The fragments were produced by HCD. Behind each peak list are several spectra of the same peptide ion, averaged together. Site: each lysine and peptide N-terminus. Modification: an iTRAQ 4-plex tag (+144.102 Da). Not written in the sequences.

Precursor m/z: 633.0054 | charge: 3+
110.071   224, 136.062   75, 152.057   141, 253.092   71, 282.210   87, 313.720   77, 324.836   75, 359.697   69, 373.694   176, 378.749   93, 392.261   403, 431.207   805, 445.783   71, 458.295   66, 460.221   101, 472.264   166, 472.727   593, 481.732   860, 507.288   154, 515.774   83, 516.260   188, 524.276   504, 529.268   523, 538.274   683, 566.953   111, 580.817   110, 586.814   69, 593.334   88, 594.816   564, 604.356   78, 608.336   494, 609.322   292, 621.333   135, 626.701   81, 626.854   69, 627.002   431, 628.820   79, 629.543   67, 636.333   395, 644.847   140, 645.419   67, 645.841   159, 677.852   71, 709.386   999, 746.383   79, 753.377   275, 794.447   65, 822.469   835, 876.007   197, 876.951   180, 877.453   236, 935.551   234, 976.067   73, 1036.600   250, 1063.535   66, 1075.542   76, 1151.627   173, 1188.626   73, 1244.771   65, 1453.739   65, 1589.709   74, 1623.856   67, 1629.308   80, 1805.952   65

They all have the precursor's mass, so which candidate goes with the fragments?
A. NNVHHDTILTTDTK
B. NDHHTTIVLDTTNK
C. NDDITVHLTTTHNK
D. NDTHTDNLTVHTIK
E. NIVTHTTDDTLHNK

Option A.

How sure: 99%
Marked peaks: immonium H 110.07, internal HD 253.09, b5(2+) 373.69, y2 392.26, b6(2+) 431.21, b3 472.26, b7-18(2+) 472.73, b7(2+) 481.73, y3 507.29, b8-18(2+) 529.27, b8(2+) 538.27, b9(2+) 594.82, y4 608.34, b4 609.32, p-18(3+) 627.00, b10-18(2+) 636.33, y10(2+) 644.85, y5 709.39, b5 746.38, b12(2+) 753.38, y6 822.47, y7 935.55, y8 1036.60, b8 1075.54, y9 1151.63, b9 1188.63